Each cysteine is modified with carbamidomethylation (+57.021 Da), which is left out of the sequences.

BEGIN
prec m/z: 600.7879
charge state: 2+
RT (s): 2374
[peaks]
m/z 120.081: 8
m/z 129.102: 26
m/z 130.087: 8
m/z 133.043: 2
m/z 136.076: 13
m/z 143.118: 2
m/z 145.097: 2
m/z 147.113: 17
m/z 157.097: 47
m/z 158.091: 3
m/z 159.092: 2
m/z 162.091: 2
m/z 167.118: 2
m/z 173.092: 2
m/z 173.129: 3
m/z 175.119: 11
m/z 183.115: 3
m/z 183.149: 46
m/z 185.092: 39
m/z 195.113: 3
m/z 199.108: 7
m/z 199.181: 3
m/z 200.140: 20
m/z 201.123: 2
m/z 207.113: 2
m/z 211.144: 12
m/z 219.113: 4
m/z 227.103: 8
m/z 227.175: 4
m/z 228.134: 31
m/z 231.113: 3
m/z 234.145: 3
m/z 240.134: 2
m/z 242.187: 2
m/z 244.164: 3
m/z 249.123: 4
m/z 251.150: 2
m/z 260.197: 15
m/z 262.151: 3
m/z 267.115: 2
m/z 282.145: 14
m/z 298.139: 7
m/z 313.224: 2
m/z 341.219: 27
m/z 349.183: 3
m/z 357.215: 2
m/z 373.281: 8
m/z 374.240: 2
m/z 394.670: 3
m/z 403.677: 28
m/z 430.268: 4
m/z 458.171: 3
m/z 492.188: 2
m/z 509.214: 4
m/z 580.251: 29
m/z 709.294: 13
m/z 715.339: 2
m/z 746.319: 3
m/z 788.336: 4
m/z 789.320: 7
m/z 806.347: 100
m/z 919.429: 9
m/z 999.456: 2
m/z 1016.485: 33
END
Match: [Delta:H(2)C(2)]-SAPLPEACSSR [strong]
Precursor error: +0.6 ppm; Share of listed intensity explained: 64%; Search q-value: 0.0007; Residues whose order the peaks leave open: S1-A2
Explained peaks:
| m/z | ion |
|---|---|
| 133.04 | imm(C(cam)) |
| 157.10 | a(2) |
| 158.09 | y(1)-NH3 |
| 175.12 | y(1) |
| 183.15 | internal PL-CO |
| 185.09 | b(2) |
| 199.11 | internal PE-CO |
| 211.14 | internal PL |
| 227.10 | internal PE |
| 262.15 | y(2) |
| 282.15 | b(3) |
| 298.14 | internal PEA |
| 349.18 | y(3) |
| 394.67 | y(7)-H2O(2+) |
| 403.68 | y(7)(2+) |
| 458.17 | internal PEAC |
| 492.19 | y(4)-NH3 |
| 509.21 | y(4) |
| 580.25 | y(5) |
| 709.29 | y(6) |
| 788.34 | y(7)-H2O |
| 789.32 | y(7)-NH3 |
| 806.35 | y(7) |
| 919.43 | y(8) |
| 999.46 | y(9)-NH3 |
| 1016.49 | y(9) |

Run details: Digested with trypsin. Fragmentation was carried out by HCD, with Q Exactive as the instrument.